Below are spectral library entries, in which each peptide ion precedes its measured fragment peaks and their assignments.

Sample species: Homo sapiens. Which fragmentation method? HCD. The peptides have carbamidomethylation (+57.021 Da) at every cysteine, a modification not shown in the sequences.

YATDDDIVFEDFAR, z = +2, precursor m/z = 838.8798
ion at 113.072, 7
ion at 120.082, 8 "immonium F"
ion at 129.103, 25
ion at 130.087, 6
ion at 136.076, 72 "immonium Y"
ion at 147.114, 11
ion at 161.075, 5
ion at 167.020, 31
ion at 175.120, 9 "y1+"
ion at 181.098, 5
ion at 199.108, 5
ion at 207.114, 42 "a2+"
ion at 217.083, 8 "internal-TD"
ion at 231.062, 9 "internal-DD"
ion at 235.109, 33 "b2+"
ion at 244.094, 8
ion at 257.976, 10
ion at 310.178, 23
ion at 328.166, 8
ion at 332.110, 9 "internal-TDD"
ion at 336.157, 7 "b3+"
ion at 346.090, 8 "internal-DDD"
ion at 346.178, 9
ion at 393.226, 25 "y3+"
ion at 421.039, 6
ion at 423.262, 11
ion at 429.127, 7
ion at 431.268, 6
ion at 447.138, 22 "internal-TDDD"
ion at 459.263, 9
ion at 508.254, 18 "y4+"
ion at 518.176, 6
ion at 532.232, 5
ion at 547.221, 6
ion at 560.225, 7
ion at 570.331, 11
ion at 594.333, 5
ion at 622.327, 5
ion at 637.302, 20 "y5+"
ion at 662.250, 13
ion at 662.883, 7
ion at 663.235, 12 "b6-H2O+"
ion at 663.381, 11
ion at 671.379, 8
ion at 681.240, 8 "b6+"
ion at 752.280, 5
ion at 768.433, 52
ion at 784.366, 85 "y6+"
ion at 825.313, 8
ion at 867.296, 5
ion at 883.435, 100 "y7+"
ion at 931.498, 23
ion at 940.339, 9
ion at 996.522, 27 "y8+"
ion at 1055.361, 7
ion at 1111.547, 23 "y9+"
ion at 1183.430, 8
ion at 1216.458, 17
ion at 1226.576, 22 "y10+"
ion at 1329.534, 5
ion at 1330.546, 5
ion at 1341.603, 21 "y11+"
ion at 1442.650, 30 "y12+"
ion at 1513.679, 6 "y13+"
Match confidence: near certain, 99%